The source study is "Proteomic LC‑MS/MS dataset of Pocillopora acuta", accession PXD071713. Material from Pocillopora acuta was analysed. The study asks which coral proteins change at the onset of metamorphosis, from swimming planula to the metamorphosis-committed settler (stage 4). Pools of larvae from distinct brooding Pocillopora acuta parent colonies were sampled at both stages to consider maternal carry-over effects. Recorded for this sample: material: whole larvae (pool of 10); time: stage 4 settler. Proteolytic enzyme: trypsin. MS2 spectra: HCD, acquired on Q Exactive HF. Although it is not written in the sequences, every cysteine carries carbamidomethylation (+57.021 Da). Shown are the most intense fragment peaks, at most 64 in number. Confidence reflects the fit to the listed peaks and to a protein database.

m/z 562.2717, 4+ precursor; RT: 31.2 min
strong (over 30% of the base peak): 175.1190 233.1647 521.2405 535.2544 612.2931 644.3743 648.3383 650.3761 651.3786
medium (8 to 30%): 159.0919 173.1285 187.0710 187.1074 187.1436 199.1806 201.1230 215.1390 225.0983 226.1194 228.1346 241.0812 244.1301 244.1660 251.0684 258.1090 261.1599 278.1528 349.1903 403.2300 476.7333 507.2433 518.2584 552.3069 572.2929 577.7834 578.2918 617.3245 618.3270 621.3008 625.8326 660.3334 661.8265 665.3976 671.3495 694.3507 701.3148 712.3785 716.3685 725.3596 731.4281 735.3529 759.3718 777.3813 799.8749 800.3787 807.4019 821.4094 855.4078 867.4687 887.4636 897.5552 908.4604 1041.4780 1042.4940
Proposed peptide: LFDKNNDGHISVEELGEAMK
P(correct): 0.99
Close rivals: none close
Modified residues: none | Chemical formula: C96H152N26O34S | Theoretical neutral mass: 2245.0685 Da | Mass error: -4.8 ppm | Explained intensity: 40% | Cleavages seen: 10 of 19 | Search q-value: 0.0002 | Measured neutral mass: 2245.058 Da | Stretches of unproven order: L1-F2, D3-N5, N6-H9, V12-E13, G16-E17, M19-K20
Peak labels:
278.1528 y2 +MK
349.1903 y3 +A
535.2544 y5 +GE
648.3383 y6 +L
777.3813 y7 +E
261.1599 b2 +LF
618.3270 b5 +DKN
1041.4780 b9
521.2405 b9^2
577.7834 b10^2 +I
621.3008 b11^2 +S
735.3529 b13^2 +VE
799.8749 b14^2 +E
759.3718 y7-H2O
244.1301 b4-NH3^2
612.2931 b11-H2O^2
661.8265 b12-H2O^2
233.1647 a2
258.1090 int. GEA
800.3787 b14^2 isotope